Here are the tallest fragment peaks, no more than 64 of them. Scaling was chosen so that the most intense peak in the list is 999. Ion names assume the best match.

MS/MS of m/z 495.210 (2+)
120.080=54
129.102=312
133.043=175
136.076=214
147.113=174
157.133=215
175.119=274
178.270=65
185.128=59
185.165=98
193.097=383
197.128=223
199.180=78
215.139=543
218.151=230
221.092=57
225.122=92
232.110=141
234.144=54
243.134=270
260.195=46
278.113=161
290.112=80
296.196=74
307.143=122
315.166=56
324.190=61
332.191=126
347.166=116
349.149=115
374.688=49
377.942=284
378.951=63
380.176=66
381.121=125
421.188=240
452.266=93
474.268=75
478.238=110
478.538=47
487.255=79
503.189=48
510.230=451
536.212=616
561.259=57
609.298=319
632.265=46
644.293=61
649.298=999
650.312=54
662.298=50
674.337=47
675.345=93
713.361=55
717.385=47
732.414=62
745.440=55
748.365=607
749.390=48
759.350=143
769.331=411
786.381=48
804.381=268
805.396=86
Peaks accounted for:
175.119 → y1
347.166 → y3
510.230 → y4
609.298 → y5
769.331 → y6
221.092 → b2
381.121 → b3
193.097 → a2
133.043 → C(cam) immonium
136.076 → Y immonium
Best candidate: GYC[+57.0215]VYGDR
Match probability: 0.99
PTMs: carbamidomethylation on C3; Chemical formula: C42H60N12O14S; Theoretical neutral mass: 988.4073 Da; Share of listed intensity explained: 24%; Taxon: Mus musculus; Order not fixed by the main ion series: G1-Y2, G6-D7
Likely also present: ELVLDNC[+57.0215]K (2+, m/z 495.75): y1 147.113, b2 243.134, y2 307.143, y3 421.188, y4 536.212, y5 649.298, y6 748.365

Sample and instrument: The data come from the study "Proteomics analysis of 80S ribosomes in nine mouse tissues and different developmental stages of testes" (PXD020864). The origin of the sample is Mus musculus. Sample conditions: material: testis; time: adult; extract: 80S ribosome (monosome) proteins. The proteins had been digested by trypsin. The mass spectrometer used was Orbitrap Fusion Lumos, with HCD as the fragmentation method.